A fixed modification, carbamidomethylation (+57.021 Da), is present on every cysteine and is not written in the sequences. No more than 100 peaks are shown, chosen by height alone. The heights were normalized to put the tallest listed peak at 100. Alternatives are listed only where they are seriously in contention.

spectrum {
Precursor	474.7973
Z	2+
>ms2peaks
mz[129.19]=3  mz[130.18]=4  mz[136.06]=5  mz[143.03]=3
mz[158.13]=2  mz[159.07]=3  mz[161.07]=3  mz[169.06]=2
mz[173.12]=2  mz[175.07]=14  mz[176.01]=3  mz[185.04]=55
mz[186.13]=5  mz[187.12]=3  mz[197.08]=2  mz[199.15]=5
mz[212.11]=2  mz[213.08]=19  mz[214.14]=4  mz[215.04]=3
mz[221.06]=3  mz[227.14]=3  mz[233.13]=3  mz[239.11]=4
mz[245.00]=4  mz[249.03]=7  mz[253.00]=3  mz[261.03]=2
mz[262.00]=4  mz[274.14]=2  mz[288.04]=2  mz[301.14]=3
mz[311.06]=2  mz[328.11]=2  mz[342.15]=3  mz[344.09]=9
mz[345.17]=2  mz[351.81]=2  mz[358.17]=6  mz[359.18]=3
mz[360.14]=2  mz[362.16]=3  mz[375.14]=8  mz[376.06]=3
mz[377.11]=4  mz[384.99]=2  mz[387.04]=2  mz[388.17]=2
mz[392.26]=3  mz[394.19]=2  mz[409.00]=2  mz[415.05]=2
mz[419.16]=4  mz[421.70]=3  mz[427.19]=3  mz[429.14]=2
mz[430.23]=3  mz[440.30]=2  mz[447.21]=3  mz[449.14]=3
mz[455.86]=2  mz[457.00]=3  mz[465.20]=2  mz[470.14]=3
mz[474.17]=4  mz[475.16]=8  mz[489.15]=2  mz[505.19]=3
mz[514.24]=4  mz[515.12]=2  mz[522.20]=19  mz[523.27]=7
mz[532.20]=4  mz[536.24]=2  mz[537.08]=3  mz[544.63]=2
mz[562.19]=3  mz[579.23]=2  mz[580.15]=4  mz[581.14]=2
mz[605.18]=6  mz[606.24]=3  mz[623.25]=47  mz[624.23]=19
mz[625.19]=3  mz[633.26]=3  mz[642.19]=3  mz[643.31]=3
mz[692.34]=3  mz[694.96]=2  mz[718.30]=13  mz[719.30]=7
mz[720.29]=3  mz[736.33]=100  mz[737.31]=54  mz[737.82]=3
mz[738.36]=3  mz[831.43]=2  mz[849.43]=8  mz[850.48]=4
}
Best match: VILTFLSR (near certain, 99%)
Mods: none
Molecular formula: C45H77N11O11
Mass error: -0.4 ppm
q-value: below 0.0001
Observed mass: 947.580 Da
Order not fixed by the main ion series: none
Ion assignments: 736.33 (y6) | 185.04 (a2) | 737.31 (y6 M+1) | 623.25 (y5) | 522.20 (y4) | 624.23 (y5 M+1) | 213.08 (b2) | 175.07 (y1) | 718.30 (y6-H2O) | 375.14 (y3) | 849.43 (y7) | 523.27 (y4 M+1) | 358.17 (y3-NH3) | 850.48 (y7 M+1) | 262.00 (y2) | 245.00 (y2-NH3) | 427.19 (b4) | 505.19 (y4-NH3) | 376.06 (y3 M+1) | 831.43 (y7-H2O)

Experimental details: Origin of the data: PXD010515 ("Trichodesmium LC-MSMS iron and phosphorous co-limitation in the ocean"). Organism(s): Trichodesmium erythraeum IMS101. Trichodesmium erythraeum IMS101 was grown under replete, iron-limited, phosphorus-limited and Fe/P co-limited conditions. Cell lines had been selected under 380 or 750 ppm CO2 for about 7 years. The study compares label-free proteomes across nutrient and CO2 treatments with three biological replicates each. Sample conditions: strain: IMS101. Proteolysis was carried out with trypsin. Instrument | Orbitrap Fusion. The fragment scans are low resolution (about ±0.5 m/z).